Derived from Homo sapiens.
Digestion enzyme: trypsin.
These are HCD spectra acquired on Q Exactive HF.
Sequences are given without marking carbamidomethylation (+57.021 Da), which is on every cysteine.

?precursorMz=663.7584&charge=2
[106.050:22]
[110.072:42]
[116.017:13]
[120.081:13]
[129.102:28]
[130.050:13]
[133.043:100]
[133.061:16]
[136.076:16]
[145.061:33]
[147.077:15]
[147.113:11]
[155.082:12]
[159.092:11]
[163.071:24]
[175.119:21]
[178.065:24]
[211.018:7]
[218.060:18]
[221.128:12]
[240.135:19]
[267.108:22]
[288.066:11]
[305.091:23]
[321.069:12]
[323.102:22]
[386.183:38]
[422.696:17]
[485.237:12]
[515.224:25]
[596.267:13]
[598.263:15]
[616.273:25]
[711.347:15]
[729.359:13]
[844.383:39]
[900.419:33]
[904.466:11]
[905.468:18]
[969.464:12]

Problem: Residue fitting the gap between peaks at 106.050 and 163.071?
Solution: They sit 57.021 apart, and that matches glycine (G) (residue mass 57.021).

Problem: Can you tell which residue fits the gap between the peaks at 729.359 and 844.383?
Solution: The gap equals 115.024 and corresponds to aspartate (D), which has a residue mass of 115.027.

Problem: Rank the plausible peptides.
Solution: TFHETLDCCGS
Confidence in the match: 0.99
Competing matches: -

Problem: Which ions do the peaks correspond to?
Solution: 106.050 y1 | 110.072 imm(H) | 120.081 imm(F) | 133.043 imm(C(cam)) | 145.061 y2-H2O | 163.071 y2 | 218.060 int. CG | 221.128 a2 | 267.108 int. HE | 305.091 y3-H2O | 321.069 int. CC | 323.102 y3 | 386.183 b3 | 422.696 b7²⁺ | 515.224 b4 | 598.263 b5-H2O | 616.273 b5 | 711.347 b6-H2O | 729.359 b6 | 844.383 b7

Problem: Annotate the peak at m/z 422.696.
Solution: For m/z 422.696, the assignment is b7²⁺: the first 7 residues (TFHETLD), charge 2+.